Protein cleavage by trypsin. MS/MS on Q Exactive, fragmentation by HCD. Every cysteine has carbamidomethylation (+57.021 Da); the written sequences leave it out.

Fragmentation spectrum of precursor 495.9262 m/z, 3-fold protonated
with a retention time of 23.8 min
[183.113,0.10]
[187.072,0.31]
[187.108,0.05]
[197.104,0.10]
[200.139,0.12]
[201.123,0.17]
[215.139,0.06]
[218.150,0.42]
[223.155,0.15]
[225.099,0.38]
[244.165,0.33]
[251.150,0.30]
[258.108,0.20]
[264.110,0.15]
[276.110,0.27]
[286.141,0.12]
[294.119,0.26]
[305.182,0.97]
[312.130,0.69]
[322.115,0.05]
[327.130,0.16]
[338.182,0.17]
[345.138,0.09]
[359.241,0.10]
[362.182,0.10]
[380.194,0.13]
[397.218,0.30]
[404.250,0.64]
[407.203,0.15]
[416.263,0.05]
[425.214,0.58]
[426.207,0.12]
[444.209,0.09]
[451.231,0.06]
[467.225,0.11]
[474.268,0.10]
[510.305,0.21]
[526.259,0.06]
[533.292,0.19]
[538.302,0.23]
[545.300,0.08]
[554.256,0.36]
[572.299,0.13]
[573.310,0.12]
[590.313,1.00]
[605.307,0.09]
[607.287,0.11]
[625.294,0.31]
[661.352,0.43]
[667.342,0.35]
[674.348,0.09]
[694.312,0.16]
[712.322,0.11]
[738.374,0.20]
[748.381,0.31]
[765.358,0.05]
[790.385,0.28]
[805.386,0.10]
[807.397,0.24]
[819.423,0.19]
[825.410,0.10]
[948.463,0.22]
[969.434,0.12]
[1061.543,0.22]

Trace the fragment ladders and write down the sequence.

The precursor is at m/z 495.9262, its charge is 3+, and its neutral mass is 1484.757 Da.

We read the y series from the C-terminus, starting from water plus a proton (19.018):
y2 218.150: +199.132 = perhaps A + K (order unknown)
y3 305.182: +87.032 = S
y4 404.250: +99.068 = V
y5 533.292: +129.042 = E
y6 590.313: +57.021 = G
y7 661.352: +71.039 = A
y8 748.381: +87.029 = S
y9 819.423: +71.042 = A
y10 948.463: +129.040 = E
y11 1061.543: +113.080 = L/I
From the end of the y ladder to the whole peptide (MH+): 424.22 = an unassigned stretch

The b series is read from the N-terminus and starts from a proton (1.007):
b2 201.123: +200.116 = perhaps L/I + S, or T + V (order unknown)
b4 425.214: +224.091 = perhaps H + S (order unknown)
b5 538.302: +113.088 = L/I
b6 667.342: +129.040 = E
b7 738.374: +71.032 = A
b8 825.410: +87.036 = S

Result: {200.116}{224.091}LEASAGEVS{199.132}, incomplete where a mass is shown. Mass does not tell L from I, so L stands for either.

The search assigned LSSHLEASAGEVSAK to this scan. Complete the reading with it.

LS accounts for the 200.116 gap (calc. 200.116).
SH accounts for the 224.091 gap (calc. 224.091).
AK accounts for the 199.132 gap (calc. 199.132).
The whole peptide comes to 1484.747 Da, against 1484.757 measured.

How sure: high, 90%
Interpreted peaks: 183.113 b2-H2O; 187.072 int GE; 187.108 int VS; 197.104 int SH-CO; 200.139 y2-H2O; 201.123 b2; 218.150 y2; 223.155 int HL-CO; 225.099 int SH; 251.150 int HL; 258.108 int AGE; 286.141 int GEV; 294.119 int SSH-H2O; 305.182 y3; 312.130 int SSH; 338.182 int SHL; 345.138 int SAGE; 362.182 int HLE-H2O; 380.194 int HLE; 397.218 a4; 404.250 y4; 407.203 b4-H2O; 425.214 b4; 451.231 int HLEA; 467.225 int SHLE; 510.305 a5; 533.292 y5; 538.302 b5; 572.299 y6-H2O; 590.313 y6; 661.352 y7; 667.342 b6; 738.374 b7; 748.381 y8; 807.397 b8-H2O; 819.423 y9; 825.410 b8; 948.463 y10; 1061.543 y11